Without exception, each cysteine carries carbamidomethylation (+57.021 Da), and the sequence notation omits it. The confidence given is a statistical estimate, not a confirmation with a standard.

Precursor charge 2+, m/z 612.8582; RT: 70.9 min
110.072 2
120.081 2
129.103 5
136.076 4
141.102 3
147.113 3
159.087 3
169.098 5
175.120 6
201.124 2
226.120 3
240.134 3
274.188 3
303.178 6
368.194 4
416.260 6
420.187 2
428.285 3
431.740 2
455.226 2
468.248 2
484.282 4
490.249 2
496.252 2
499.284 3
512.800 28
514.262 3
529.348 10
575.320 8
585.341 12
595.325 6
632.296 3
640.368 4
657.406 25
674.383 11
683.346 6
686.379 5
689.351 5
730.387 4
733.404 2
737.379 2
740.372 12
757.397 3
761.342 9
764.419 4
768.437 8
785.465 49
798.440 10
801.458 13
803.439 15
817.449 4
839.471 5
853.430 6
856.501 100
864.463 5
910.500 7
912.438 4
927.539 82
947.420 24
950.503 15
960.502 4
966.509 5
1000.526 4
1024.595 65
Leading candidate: LSPAAQQLLQR (99%)
Formula: C53H93N17O16
Calculated monoisotopic mass: 1223.6986 Da
Intensity explained: 61%
Cleavages seen: 9 of 10
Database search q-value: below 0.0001
Species: Toxoplasma gondii
Neutral mass: 1223.702 Da
Assignments: 141.10 (PA-CO internal) | 169.10 (PA internal) | 175.12 (y1) | 201.12 (b2) | 240.13 (PAA internal) | 303.18 (y2) | 368.19 (PAAQ internal) | 416.26 (y3) | 496.25 (PAAQQ internal) | 512.80 (y9 2+) | 529.35 (y4) | 657.41 (y5) | 768.44 (y6-NH3) | 785.47 (y6) | 839.47 (y7-NH3) | 856.50 (y7) | 927.54 (y8) | 1024.60 (y9)

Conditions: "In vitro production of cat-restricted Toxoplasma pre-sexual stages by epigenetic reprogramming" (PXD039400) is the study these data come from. The study covers Homo sapiens and Toxoplasma gondii RH. The study tests whether the transcription factors AP2XII-1 and AP2XI-2 repress merozoite genes in Toxoplasma tachyzoites. Human fibroblasts were infected with an RH strain in which both factors carry auxin-inducible degrons. The cells were treated with indole-3-acetic acid for 24, 32 or 48 h or mock-treated, and whole-proteome changes were measured in three biological replicates per condition. Conditions of this sample: strain: RH AP2XII-1 mAID / AP2XI-2 mAID; material: infected human foreskin fibroblast cells; genotype: AP2XII-1 and AP2XI-2 conditional double knockdown (auxin-inducible degron); treatment: indole-3-acetic acid (AP2 depletion); time: 48 h; medium: DMEM with 10% fetal bovine serum. The digesting enzyme was trypsin. Spectra were acquired on Q Exactive HF.